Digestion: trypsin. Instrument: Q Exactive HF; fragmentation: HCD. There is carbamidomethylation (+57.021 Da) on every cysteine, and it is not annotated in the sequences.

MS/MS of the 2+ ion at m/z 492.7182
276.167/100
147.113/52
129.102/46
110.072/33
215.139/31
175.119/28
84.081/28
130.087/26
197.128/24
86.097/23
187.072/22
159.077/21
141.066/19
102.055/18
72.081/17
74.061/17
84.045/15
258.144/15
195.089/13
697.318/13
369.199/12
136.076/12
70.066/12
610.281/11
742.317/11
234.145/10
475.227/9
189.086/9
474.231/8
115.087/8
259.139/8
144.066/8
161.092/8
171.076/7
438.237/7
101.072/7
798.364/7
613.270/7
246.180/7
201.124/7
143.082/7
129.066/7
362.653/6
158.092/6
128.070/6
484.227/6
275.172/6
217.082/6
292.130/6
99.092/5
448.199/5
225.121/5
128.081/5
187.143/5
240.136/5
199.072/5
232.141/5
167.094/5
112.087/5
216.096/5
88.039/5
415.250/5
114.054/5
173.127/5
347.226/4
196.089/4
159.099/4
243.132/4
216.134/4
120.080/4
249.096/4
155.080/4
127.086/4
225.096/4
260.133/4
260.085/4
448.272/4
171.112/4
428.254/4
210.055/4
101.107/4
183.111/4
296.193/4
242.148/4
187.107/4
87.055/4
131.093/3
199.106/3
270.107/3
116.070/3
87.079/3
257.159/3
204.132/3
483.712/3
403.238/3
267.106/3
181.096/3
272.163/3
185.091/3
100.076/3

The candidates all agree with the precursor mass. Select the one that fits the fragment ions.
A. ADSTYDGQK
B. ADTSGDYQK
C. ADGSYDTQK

It is B, ADTSGDYQK.

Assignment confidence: 0.99
Interpreted peaks: {"147.113": "y1", "275.172": "y2", "438.237": "y3", "610.281": "y5", "697.318": "y6", "798.364": "y7", "187.072": "b2", "129.102": "y1-H2O", "130.087": "y1-NH3", "257.159": "y2-H2O", "258.144": "y2-NH3", "448.199": "y8-H2O 2+", "270.107": "b3-H2O", "159.077": "a2", "483.712": "prec-H2O 2+", "74.061": "Imm-T", "84.045": "Imm-Q-NH3", "84.081": "Imm-K-NH3", "88.039": "Imm-D", "101.072": "Imm-Q", "101.107": "Imm-K", "136.076": "Imm-Y"}